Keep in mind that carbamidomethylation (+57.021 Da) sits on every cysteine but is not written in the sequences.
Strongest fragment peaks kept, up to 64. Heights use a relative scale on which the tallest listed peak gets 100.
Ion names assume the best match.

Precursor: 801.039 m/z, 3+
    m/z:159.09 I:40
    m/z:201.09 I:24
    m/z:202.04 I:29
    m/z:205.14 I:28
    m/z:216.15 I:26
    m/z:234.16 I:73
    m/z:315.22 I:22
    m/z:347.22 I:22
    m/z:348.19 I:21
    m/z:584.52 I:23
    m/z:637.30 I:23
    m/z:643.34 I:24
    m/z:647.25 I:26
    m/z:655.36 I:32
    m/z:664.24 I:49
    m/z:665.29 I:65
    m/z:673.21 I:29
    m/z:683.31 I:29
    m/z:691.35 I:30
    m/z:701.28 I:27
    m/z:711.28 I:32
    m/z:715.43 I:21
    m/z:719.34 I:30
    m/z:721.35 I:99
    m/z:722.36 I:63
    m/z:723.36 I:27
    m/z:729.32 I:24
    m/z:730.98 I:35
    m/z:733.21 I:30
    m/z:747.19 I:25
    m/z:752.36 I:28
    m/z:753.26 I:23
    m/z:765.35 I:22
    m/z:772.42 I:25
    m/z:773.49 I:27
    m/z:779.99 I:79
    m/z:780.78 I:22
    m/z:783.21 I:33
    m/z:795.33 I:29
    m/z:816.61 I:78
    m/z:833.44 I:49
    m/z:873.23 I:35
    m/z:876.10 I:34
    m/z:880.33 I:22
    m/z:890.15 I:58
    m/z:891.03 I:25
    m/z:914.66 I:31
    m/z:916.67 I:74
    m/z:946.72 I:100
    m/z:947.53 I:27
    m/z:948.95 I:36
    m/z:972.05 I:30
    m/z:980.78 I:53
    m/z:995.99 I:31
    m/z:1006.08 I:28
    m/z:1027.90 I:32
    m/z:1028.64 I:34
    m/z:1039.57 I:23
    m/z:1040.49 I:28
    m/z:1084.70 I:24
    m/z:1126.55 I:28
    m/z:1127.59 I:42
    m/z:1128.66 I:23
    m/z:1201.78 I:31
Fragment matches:
y2	234.16
y3	347.22
y9++	584.52
y14++	880.33
y15++	948.95
y16++	1006.08
y17+++	733.21
y18++	1127.59
b2	205.14
b5	643.34
b6	772.42
b13++	833.44
b14++	890.15
b15++	946.72
b16++	1027.90
b17++	1084.70
y2-H2O	216.15
y6-NH3	719.34
y18+++ or b18+++	752.36
precursor-H2O+++	795.33
W immonium	159.09
Best match: FGWDHEIM[+15.9949]SDRDCLLYLSK
Match confidence: confident, 99%
Modified residues: oxidation on M8
Elemental formula: C106H157N27O33S2
Cleavages seen: 12 of 18
Source protein: Uncharacterized protein (Tb10.26.0630, Q389K6)
Location: 428-446

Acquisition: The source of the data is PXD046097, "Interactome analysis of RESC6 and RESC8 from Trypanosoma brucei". The biological source of the sample is Trypanosoma brucei. Sample details: strain: procyclic form 29-13; material: mitochondrial extract; extract: streptavidin pulldown of biotinylated proteins; genotype: RESC6-TurboID, RESC14 RNAi. Digestion: trypsin. Instrument: Orbitrap Fusion Lumos, HCD. Fragment m/z values are accurate only to about 0.5.